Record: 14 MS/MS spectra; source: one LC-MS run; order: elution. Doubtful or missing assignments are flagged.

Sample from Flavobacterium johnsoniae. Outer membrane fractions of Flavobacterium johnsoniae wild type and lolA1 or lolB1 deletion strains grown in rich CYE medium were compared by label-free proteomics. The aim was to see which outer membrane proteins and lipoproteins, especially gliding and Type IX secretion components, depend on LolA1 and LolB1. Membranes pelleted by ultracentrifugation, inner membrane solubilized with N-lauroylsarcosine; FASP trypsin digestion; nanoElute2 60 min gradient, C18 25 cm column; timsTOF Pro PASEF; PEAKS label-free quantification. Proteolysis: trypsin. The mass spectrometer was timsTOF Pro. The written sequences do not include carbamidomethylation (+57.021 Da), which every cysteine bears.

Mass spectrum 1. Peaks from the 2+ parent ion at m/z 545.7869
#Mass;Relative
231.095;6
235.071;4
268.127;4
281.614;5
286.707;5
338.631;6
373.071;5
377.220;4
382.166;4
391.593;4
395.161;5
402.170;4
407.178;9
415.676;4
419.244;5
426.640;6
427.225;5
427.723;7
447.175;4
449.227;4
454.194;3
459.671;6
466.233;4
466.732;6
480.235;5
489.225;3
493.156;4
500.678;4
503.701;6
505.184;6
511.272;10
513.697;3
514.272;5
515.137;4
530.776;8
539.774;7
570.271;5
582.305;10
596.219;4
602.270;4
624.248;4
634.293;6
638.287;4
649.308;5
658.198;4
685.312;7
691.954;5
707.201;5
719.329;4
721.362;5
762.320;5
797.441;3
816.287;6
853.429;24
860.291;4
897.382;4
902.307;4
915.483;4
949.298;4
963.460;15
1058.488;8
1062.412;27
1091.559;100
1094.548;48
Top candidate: not identified
Precursor neutral mass: 1089.559 Da

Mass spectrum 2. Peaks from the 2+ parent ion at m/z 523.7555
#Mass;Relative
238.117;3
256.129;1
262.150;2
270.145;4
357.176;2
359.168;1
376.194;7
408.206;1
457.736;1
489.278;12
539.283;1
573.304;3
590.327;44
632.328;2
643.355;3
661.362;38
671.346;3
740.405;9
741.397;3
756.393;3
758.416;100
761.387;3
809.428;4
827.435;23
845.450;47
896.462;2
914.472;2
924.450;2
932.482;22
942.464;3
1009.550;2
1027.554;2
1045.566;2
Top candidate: MHTSTISNR (confidence 55%) / anything else (confidence 45%)
Precursor neutral mass: 1045.496 Da
Annotation:
590.327 y5
489.278 y4
376.194 y3
761.387 y7-NH3
573.304 y5-NH3
359.168 y3-NH3
Another precursor seems to contribute: LSSPATLNSR (2+, m/z 523.28): y2 262.150, y6 661.362, y7 758.416, y8 845.450, y9 932.482

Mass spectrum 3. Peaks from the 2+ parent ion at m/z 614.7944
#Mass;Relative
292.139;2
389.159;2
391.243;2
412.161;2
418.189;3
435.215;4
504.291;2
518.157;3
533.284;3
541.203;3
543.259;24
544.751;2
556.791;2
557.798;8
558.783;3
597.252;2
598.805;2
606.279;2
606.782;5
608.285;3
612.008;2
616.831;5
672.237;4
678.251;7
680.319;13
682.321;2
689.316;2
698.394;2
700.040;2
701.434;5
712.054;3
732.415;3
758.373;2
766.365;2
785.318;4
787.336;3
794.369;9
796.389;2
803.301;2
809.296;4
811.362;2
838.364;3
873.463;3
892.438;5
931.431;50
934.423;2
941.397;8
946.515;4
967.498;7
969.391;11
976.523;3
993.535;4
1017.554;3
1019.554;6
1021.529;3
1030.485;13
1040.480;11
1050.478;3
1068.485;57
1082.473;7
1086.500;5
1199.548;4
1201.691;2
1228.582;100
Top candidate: unidentified
Precursor neutral mass: 1227.574 Da

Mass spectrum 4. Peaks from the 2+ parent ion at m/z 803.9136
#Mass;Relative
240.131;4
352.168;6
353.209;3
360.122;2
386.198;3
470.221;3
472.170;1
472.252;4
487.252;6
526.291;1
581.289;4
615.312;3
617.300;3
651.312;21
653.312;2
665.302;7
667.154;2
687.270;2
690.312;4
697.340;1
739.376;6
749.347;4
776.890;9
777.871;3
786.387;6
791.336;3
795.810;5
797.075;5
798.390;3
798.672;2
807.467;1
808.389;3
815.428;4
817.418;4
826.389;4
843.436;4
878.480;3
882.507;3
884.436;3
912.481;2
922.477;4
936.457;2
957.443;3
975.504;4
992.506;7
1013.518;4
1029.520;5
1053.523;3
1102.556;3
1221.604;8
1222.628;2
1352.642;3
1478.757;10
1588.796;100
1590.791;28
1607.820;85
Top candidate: unknown
Precursor neutral mass: 1605.813 Da

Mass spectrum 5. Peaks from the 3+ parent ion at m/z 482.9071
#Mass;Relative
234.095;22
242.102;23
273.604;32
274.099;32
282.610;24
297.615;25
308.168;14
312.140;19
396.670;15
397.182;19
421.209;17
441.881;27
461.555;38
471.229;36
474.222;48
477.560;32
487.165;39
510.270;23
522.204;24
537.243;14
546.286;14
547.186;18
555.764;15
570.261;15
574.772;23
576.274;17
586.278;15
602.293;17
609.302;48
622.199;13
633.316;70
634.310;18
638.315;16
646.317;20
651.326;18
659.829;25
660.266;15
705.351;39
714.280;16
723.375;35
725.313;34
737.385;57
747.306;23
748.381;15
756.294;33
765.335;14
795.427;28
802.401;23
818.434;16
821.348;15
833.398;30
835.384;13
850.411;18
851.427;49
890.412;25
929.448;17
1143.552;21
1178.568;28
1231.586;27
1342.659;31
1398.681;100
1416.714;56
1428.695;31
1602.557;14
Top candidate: no peptide assigned
Precursor neutral mass: 1445.699 Da

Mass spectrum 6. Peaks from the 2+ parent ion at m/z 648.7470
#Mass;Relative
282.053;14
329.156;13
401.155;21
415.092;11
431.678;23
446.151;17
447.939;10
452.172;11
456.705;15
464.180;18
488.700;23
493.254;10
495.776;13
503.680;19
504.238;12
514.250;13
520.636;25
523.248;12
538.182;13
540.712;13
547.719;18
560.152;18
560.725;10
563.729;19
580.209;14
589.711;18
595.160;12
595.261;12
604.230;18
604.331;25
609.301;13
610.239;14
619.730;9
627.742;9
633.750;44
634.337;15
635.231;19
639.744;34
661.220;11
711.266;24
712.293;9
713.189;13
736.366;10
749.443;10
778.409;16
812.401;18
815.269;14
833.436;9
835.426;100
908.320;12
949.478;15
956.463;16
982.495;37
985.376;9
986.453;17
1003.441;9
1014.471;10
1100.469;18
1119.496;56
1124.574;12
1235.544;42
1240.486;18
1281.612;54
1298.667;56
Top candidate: no reliable match
Precursor neutral mass: 1295.479 Da

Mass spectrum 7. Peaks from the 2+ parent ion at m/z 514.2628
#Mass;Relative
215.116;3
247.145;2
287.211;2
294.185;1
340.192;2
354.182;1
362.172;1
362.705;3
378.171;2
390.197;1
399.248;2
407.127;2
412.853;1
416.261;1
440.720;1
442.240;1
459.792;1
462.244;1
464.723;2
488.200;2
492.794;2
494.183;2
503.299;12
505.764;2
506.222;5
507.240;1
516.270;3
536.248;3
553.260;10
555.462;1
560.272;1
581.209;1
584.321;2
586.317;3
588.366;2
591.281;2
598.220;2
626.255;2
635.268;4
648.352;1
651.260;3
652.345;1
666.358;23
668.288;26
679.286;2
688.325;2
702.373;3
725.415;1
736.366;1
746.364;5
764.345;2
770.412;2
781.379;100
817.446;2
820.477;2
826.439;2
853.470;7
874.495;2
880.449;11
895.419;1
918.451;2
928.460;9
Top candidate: VFDYSLQR (confidence 85%) / anything else (confidence 15%)
PTMs: none
Share of listed intensity explained: 50%
Bond coverage: 5 of 7
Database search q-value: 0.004
From protein: N-acetylglutamate synthase, GNAT family (SAMN05444388_104144, A0A1M5MEA8)
Precursor neutral mass: 1026.511 Da
Order taken from the database: L6-R8
Annotation:
781.379 y6
666.358 y5
503.299 y4
928.460 y7
464.723 y7++
247.145 b2
764.345 y6-NH3
648.352 y5-H2O
416.261 y3
362.172 b3

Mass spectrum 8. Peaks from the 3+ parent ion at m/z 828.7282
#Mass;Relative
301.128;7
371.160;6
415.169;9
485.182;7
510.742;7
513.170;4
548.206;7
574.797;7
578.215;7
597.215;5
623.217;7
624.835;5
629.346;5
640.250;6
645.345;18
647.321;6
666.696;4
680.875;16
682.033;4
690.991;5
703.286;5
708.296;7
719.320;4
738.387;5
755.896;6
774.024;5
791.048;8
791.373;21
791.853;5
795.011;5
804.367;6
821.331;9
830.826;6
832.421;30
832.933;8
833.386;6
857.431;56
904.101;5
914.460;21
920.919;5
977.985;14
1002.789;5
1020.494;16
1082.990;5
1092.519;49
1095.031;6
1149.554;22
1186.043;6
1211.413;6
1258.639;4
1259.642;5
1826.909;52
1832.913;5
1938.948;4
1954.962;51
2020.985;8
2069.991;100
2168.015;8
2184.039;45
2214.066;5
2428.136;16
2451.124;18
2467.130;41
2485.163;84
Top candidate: not identified
Precursor neutral mass: 2483.163 Da

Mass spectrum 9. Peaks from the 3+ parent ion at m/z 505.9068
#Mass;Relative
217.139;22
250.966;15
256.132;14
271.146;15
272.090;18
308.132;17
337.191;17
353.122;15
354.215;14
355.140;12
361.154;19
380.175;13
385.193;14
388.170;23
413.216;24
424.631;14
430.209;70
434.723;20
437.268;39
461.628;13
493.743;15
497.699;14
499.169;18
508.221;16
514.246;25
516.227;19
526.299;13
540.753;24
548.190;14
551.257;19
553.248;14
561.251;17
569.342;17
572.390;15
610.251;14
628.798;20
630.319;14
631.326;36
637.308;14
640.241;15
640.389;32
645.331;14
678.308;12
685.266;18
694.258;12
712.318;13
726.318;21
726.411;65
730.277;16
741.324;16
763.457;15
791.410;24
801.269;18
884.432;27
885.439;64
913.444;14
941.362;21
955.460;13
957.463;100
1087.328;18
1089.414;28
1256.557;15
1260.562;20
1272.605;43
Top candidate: none found
Precursor neutral mass: 1514.699 Da

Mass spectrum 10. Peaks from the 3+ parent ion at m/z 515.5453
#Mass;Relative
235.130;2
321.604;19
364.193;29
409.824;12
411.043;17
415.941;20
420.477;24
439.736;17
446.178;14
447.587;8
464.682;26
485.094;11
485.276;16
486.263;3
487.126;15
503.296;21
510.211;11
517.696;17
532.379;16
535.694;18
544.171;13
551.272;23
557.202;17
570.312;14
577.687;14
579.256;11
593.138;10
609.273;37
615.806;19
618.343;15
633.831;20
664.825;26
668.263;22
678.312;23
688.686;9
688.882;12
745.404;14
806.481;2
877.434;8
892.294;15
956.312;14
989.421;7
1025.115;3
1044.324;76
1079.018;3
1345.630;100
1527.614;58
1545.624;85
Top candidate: unidentified
Precursor neutral mass: 1543.614 Da

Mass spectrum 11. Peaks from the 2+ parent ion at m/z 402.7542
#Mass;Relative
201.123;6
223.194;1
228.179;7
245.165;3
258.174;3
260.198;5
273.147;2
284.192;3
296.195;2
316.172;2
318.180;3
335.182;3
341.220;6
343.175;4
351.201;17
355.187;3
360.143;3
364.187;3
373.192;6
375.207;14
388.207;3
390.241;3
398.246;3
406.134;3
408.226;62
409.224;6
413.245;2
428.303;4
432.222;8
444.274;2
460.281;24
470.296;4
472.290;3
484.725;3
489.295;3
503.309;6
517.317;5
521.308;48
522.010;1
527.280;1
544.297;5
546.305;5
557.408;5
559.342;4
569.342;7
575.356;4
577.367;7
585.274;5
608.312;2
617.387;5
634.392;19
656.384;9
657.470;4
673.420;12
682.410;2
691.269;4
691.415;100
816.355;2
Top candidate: IGLIGFGK (confidence 85%) / anything else (confidence 15%)
PTMs: none
Share of listed intensity explained: 52%
Bond coverage: 5 of 7
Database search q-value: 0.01
Precursor neutral mass: 803.494 Da
Order taken from the database: F6-K8
Annotation:
691.415 y7
408.226 y4
521.308 y5
634.392 y6
351.201 y3
341.220 GLIG internal
318.180 IGF internal
284.192 b3

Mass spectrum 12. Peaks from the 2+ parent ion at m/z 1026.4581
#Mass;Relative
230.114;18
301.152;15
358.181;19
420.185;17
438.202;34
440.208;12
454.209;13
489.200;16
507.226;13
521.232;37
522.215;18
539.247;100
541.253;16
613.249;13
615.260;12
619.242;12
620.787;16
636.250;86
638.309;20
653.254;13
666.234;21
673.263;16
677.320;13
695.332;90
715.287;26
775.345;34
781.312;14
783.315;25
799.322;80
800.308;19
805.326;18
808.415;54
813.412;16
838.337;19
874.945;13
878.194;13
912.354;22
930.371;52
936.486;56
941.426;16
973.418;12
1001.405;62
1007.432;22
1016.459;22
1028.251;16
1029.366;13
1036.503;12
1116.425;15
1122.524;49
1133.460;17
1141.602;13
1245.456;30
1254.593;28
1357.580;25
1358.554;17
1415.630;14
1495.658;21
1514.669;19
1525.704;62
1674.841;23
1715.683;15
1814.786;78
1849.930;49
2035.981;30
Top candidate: unassigned
Precursor neutral mass: 2050.902 Da

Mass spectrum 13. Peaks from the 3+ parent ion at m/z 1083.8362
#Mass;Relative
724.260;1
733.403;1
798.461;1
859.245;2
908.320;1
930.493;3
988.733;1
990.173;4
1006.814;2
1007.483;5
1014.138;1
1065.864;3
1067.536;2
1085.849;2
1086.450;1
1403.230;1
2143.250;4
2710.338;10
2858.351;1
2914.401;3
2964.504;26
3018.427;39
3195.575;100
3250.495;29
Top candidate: no reliable match
Precursor neutral mass: 3248.487 Da

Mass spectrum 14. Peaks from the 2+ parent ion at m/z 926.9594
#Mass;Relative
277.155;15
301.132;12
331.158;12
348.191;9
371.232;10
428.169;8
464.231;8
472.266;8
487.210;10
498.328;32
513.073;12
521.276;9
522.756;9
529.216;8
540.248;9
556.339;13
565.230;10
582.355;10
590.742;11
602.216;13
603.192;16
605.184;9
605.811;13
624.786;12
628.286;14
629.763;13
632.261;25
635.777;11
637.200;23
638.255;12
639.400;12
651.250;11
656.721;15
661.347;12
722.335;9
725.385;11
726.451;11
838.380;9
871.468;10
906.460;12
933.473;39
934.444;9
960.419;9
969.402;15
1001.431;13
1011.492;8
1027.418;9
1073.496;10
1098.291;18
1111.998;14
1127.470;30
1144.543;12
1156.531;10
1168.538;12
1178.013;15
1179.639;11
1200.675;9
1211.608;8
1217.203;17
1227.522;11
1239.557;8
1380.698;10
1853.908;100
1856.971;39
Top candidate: unassigned
Precursor neutral mass: 1851.904 Da